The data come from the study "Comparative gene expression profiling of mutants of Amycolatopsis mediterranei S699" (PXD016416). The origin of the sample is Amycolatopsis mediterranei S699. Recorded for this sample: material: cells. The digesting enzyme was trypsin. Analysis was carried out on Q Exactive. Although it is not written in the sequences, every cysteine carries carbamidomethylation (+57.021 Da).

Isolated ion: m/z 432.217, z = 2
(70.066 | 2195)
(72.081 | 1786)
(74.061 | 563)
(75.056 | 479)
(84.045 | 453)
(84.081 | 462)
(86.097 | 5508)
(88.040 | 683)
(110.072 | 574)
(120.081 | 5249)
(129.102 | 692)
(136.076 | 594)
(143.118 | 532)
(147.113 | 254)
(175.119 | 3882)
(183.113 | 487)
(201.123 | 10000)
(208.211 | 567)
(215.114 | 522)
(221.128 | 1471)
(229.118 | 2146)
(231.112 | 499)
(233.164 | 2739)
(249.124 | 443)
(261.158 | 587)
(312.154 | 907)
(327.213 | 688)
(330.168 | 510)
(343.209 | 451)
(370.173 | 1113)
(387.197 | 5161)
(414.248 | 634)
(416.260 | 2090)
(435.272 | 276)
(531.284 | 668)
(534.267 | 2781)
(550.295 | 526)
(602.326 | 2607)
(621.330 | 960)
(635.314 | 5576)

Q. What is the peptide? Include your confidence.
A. DLTFPDR (95%)

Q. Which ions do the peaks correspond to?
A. 70.07 (immonium P) | 74.06 (immonium T) | 86.10 (immonium L/I) | 88.04 (a1) | 120.08 (immonium F) | 175.12 (y1) | 201.12 (a2) | 221.13 (int. TF-CO) | 229.12 (b2) | 231.11 (int. TF-H2O) | 249.12 (int. TF) | 312.15 (b3-H2O) | 330.17 (b3) | 370.17 (y3-NH3) | 387.20 (y3) | 534.27 (y4) | 635.31 (y5)

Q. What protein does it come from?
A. Long-chain-fatty-acyl-CoA reductase (RAM_01085, A0A9R0NQE8), residues 204 to 210.

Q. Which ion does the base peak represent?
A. Assignment for m/z 201.123: a2, i.e. the first 2 residues (DL), charge 1+, minus CO.